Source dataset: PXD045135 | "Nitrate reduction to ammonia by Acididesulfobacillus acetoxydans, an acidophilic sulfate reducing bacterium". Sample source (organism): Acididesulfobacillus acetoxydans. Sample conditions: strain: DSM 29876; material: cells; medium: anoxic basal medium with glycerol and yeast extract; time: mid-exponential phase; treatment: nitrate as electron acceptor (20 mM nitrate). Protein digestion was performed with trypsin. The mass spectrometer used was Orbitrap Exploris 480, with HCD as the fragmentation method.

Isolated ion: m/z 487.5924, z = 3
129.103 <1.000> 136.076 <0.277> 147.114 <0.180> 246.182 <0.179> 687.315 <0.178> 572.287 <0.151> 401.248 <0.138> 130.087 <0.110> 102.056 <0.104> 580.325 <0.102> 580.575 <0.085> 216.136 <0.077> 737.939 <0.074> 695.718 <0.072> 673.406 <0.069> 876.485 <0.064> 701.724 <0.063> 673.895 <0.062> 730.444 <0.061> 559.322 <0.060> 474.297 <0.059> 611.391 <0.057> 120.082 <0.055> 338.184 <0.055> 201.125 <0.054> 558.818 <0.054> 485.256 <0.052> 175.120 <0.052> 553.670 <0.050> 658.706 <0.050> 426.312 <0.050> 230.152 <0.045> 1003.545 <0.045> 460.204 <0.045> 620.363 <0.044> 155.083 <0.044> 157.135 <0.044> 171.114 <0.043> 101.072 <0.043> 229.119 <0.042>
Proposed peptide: KLLAQGYDSFYR
Posterior probability: 0.99
Mods: none | Monoisotopic mass: 1459.7460 Da | Precursor error: +6.4 ppm | Share of listed intensity explained: 24% | Cleavages seen: 7 of 11 | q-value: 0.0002 | Organism: Acididesulfobacillus acetoxydans
Peaks accounted for:
mz,ion
175.12,y1
338.18,y2
485.26,y3
572.29,y4
687.32,y5
426.31,b4
611.39,b6
101.07,imm. Q
120.08,imm. F
136.08,imm. Y